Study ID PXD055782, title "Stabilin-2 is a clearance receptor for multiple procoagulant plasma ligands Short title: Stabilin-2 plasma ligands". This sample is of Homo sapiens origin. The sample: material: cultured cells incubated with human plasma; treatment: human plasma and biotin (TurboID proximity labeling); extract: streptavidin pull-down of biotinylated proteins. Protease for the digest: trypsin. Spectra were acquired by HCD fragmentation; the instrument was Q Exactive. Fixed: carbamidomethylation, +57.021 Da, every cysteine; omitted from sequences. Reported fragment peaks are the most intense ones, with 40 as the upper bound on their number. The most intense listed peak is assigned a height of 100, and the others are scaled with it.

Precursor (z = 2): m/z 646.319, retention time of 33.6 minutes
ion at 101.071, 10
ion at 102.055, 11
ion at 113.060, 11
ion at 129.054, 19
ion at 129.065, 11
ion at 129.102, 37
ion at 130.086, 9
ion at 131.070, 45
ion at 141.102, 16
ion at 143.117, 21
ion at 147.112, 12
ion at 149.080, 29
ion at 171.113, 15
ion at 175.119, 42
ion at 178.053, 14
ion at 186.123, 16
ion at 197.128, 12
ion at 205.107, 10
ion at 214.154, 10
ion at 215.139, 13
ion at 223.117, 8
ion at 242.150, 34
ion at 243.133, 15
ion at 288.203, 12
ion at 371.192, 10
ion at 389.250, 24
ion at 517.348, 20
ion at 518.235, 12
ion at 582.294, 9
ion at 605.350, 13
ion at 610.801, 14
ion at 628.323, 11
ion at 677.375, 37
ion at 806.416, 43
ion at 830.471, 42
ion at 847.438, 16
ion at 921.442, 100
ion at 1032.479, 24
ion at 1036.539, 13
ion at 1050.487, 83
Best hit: AGLEDECKTLR
ID confidence: 0.99
Formula: C52H90N16O20S
Matched intensity: 63%
Cleavages seen: 10 of 10
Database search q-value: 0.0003
Protein match: Transport and Golgi organization protein 1 homolog (MIA3, Q5JRA6)
Species: Homo sapiens
Precursor neutral mass: 1290.623 Da
Residues whose order the peaks leave open: none
Fragment assignments:
ion at 101.071, 10 <a2>
ion at 102.055, 11 <imm E>
ion at 113.060, 11 <n/a>
ion at 129.054, 19 <n/a>
ion at 129.065, 11 <b2>
ion at 129.102, 37 <n/a>
ion at 130.086, 9 <n/a>
ion at 131.070, 45 <n/a>
ion at 141.102, 16 <n/a>
ion at 143.117, 21 <int. GL-CO>
ion at 147.112, 12 <n/a>
ion at 149.080, 29 <n/a>
ion at 171.113, 15 <int. GL>
ion at 175.119, 42 <y1>
ion at 178.053, 14 <n/a>
ion at 186.123, 16 <n/a>
ion at 197.128, 12 <int. TL-H2O>
ion at 205.107, 10 <n/a>
ion at 214.154, 10 <a3>
ion at 215.139, 13 <int. TL>
ion at 223.117, 8 <n/a>
ion at 242.150, 34 <b3>
ion at 243.133, 15 <int. LE>
ion at 288.203, 12 <y2>
ion at 371.192, 10 <b4>
ion at 389.250, 24 <y3>
ion at 517.348, 20 <y4>
ion at 518.235, 12 <n/a>
ion at 582.294, 9 <y9^2+>
ion at 605.350, 13 <n/a>
ion at 610.801, 14 <y10^2+>
ion at 628.323, 11 <n/a>
ion at 677.375, 37 <y5>
ion at 806.416, 43 <y6>
ion at 830.471, 42 <n/a>
ion at 847.438, 16 <n/a>
ion at 921.442, 100 <y7>
ion at 1032.479, 24 <y8-H2O>
ion at 1036.539, 13 <n/a>
ion at 1050.487, 83 <y8>